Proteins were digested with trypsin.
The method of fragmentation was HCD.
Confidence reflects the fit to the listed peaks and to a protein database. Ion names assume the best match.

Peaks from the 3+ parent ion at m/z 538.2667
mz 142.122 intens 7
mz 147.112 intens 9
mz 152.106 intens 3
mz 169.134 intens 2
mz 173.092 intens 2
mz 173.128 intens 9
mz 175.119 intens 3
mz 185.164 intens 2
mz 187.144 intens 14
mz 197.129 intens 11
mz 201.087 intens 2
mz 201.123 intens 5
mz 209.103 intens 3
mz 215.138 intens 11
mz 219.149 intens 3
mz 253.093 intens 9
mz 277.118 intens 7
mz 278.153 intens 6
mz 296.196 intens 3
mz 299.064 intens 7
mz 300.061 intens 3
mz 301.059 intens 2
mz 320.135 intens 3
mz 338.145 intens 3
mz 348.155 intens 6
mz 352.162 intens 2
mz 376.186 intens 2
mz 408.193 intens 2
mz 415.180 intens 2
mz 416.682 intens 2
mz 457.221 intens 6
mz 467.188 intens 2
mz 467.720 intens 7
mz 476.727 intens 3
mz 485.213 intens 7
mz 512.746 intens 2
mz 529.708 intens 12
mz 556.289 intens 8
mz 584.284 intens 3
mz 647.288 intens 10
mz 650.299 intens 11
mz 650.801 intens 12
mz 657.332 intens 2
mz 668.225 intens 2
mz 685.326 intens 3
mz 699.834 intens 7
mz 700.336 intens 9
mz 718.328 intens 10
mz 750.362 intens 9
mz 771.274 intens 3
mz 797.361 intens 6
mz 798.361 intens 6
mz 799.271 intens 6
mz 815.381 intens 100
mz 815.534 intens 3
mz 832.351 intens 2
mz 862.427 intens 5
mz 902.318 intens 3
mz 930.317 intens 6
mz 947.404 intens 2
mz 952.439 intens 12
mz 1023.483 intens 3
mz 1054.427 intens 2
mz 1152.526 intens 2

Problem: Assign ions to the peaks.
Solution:
  175.119 y1 +R
  647.288 y6
  718.328 y7 +A
  815.381 y8 +P
  408.193 y8^2
  952.439 y9 +H
  476.727 y9^2
  1023.483 y10 +A
  1152.526 y11 +E
  650.299 y12^2 +F
  699.834 y13^2 +V
  750.362 y14^2 +T
  215.138 b2 +IT
  415.180 y3-NH3
  797.361 y8-H2O
  798.361 y8-NH3
  467.720 y9-H2O^2
  197.129 b2-H2O
  296.196 b3-H2O
  187.144 a2
  173.092 internal-EA-CO
  173.128 internal-TV-CO
  201.087 internal-EA
  201.123 internal-TV
  209.103 internal-AH
  277.118 internal-FE
  320.135 internal-EAH-H2O
  338.145 internal-EAH
  348.155 internal-FEA
  376.186 internal-VFE
  485.213 internal-FEAH
  650.801 y12^2 iso1
  700.336 y13^2 iso1

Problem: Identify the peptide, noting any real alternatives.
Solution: ITVFEAHPAGGTPC(cam)R
Probability: 99%

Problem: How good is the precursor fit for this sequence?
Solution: Expected m/z 538.2682; deviation -2.8 ppm.

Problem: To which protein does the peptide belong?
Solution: Putative glutamate--cysteine ligase 2 (Bd2263, Q6MKW4, Bdellovibrio bacteriovorus), residues 184 to 198.